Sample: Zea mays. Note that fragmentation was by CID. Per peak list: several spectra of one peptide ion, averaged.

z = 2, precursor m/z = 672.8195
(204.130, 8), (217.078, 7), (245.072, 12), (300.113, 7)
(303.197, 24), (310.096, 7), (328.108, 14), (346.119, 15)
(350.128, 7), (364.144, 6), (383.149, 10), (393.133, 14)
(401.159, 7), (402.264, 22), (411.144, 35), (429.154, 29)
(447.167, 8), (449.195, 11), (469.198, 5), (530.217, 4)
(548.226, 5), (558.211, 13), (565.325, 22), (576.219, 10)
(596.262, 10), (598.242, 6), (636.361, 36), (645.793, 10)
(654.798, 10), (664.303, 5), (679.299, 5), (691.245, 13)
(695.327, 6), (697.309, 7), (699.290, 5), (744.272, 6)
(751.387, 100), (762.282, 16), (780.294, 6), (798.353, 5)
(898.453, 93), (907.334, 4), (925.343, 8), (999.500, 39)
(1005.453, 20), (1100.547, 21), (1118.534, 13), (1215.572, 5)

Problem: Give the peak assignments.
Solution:
- 204.130: y2 +GK
- 303.197: y3 +V
- 402.264: y4 +V
- 565.325: y5 +Y
- 636.361: y6 +A
- 751.387: y7 +D
- 898.453: y8 +F
- 999.500: y9 +T
- 1100.547: y10 +T
- 1215.572: y11 +D
- 245.072: b2 +ED
- 346.119: b3 +T
- 447.167: b4 +T
- 780.294: b7 +FDA
- 328.108: b3-H2O
- 429.154: b4-H2O
- 576.219: b5-H2O
- 691.245: b6-H2O
- 762.282: b7-H2O
- 925.343: b8-H2O
- 217.078: a2
- 664.303: p-NH3++
- 350.128: internal DAY
- 364.144: internal TFD
- 449.195: internal DAYV

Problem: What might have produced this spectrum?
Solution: EDTTFDAYVVGK, probability 99%

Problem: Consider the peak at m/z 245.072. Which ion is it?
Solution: Peak m/z 245.072 -> b2: the first 2 residues (ED), charge 1+.